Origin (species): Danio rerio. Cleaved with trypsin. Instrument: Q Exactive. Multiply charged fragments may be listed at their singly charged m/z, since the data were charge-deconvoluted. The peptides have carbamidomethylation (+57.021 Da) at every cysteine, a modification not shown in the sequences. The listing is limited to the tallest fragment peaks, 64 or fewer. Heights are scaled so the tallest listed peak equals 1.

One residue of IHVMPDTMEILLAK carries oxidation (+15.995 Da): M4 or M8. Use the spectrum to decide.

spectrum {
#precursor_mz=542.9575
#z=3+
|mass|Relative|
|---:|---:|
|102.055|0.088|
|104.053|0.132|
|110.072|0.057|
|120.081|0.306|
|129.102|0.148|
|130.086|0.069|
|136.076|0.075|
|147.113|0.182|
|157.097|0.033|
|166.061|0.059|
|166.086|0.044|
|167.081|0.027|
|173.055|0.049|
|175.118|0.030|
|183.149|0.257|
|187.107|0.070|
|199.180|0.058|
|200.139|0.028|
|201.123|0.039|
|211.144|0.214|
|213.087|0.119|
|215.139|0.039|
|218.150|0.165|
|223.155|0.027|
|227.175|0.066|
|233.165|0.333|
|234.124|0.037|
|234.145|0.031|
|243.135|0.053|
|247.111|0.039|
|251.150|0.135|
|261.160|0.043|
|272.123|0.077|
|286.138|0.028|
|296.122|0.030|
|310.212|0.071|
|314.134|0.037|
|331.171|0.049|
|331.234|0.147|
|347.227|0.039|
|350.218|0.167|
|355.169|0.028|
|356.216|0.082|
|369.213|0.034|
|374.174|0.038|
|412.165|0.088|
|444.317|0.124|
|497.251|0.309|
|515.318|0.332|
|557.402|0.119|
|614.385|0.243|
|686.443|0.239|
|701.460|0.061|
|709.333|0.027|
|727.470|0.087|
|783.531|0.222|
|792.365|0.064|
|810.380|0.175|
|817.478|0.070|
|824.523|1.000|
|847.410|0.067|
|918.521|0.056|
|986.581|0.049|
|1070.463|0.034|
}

Take b4 at 497.251, b7 at 810.380 and y7 at 817.478: this evidence fits M4 and not M8. The position is M4, as in IHVM(ox)PDTMEILLAK.

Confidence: near certain, 99%
Ion assignments: imm E (102.06) | imm M (104.05) | imm H (110.07) | y1-H2O (129.10) | y1-NH3 (130.09) | y1 (147.11) | y2-H2O (200.14) | y2-NH3 (201.12) | y2 (218.15) | a2 (223.16) | b2 (251.15) | internal PDT-H2O (296.12) | internal PDT (314.13) | y3 (331.23) | b3 (350.22) | b6²⁺ (355.17) | internal EIL (356.22) | internal MEI (374.17) | y4 (444.32) | b4 (497.25) | y5 (557.40) | y6 (686.44) | b6 (709.33) | b7-H2O (792.37) | b7 (810.38) | y7 (817.48) | b9 (1070.46)